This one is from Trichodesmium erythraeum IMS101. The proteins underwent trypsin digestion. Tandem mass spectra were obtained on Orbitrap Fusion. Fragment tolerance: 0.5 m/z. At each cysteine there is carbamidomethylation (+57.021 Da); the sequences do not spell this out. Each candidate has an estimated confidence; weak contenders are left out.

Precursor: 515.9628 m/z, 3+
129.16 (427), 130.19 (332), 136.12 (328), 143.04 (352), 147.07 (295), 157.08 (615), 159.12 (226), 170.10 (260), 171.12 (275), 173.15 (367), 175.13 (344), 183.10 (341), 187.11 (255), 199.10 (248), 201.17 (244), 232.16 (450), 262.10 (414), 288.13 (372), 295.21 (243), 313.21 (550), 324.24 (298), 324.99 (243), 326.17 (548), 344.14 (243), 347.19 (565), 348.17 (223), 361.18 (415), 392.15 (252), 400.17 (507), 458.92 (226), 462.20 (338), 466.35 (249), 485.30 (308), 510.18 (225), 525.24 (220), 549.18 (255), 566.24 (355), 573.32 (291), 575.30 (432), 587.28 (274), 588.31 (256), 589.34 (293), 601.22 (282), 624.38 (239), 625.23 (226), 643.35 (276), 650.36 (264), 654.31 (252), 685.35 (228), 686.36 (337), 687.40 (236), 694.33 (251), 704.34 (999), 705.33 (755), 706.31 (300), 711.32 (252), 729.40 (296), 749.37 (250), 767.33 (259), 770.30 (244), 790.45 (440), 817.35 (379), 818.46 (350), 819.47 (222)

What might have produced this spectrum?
{"KVATIESLELTVDK": "99%"}

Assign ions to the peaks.
147.07,y1
262.10,y2
344.14,y3-NH3
361.18,y3
400.17,b4
462.20,y4
510.18,precursor-H2O 3+
575.30,y5
624.38,b6-H2O or y11 2+
643.35,b12 2+
704.34,y6
711.32,b7-H2O
729.40,b7
817.35,y7